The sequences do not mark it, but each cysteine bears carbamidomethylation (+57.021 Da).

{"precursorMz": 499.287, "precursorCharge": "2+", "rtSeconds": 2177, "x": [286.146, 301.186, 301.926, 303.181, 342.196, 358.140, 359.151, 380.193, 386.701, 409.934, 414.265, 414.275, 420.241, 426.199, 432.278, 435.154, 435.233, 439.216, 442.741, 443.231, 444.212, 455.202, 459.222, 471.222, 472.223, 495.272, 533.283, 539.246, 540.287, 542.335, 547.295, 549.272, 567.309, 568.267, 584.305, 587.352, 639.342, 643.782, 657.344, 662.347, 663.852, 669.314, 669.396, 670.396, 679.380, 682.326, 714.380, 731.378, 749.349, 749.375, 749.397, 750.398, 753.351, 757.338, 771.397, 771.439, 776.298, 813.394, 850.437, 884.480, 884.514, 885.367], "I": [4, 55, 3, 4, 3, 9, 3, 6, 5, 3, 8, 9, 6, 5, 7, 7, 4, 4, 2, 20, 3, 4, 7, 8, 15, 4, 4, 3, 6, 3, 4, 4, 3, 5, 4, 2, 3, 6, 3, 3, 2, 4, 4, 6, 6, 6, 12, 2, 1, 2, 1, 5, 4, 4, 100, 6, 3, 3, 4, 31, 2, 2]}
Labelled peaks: 301.19 = y3, 414.28 = y4, 542.34 = y5, 657.34 = y6, 714.38 = y7, 771.40 = y8, 884.48 = y9, 442.74 = y9++, 584.31 = b6, 639.34 = y6-H2O, 679.38 = b7-H2O
Possible identities: {"LLGGDQLPGK": "secure, 99%"}
PTMs: none; Molecular formula: C44H76N12O14; Theoretical neutral mass: 996.5604 Da; Matched intensity: 49%; Bonds covered: 7 of 9; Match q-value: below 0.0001; Species: Flavobacterium johnsoniae; Residues whose order the peaks leave open: P8-K10

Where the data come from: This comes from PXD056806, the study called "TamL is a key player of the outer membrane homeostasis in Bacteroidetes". The origin of the sample is Flavobacterium johnsoniae. Experimental condition: medium: CYE medium. Protease for the digest: trypsin. Instrument used: timsTOF Pro.